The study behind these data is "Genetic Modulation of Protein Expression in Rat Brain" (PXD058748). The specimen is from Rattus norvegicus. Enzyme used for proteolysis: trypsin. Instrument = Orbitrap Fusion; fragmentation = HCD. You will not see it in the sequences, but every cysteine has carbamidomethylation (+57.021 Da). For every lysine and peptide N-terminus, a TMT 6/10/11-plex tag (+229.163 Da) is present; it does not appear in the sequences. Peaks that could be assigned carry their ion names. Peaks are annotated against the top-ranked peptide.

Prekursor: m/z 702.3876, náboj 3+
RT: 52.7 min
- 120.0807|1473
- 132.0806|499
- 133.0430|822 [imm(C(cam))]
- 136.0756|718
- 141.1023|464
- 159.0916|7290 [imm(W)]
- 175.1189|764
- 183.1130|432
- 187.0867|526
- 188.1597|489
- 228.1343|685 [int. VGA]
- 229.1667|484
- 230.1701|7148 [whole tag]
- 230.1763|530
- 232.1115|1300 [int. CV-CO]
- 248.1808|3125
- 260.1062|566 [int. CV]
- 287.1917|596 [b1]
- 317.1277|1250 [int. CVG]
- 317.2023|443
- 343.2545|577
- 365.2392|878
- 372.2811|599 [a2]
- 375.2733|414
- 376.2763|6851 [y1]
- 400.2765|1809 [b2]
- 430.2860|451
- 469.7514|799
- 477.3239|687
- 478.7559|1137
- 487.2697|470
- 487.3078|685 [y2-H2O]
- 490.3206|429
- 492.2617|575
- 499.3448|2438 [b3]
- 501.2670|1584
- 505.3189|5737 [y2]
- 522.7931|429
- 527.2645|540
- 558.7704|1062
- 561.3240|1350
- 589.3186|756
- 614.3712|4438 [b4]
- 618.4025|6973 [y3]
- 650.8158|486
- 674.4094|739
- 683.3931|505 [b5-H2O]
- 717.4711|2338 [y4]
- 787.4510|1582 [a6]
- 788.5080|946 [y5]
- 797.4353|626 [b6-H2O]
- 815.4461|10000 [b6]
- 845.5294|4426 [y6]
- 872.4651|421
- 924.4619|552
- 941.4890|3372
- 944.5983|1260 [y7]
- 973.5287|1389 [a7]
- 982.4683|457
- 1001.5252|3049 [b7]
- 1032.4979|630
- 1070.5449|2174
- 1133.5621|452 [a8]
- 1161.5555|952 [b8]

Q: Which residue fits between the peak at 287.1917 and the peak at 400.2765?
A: Observed 113.0848, residue mass 113.0841, matched to leucine or isoleucine (L/I).

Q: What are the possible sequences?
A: GLVDSNWCVGAVLEK [confident, 99%]

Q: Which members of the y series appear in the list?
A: y1, y2, y3, y4, y5, y6 and y7.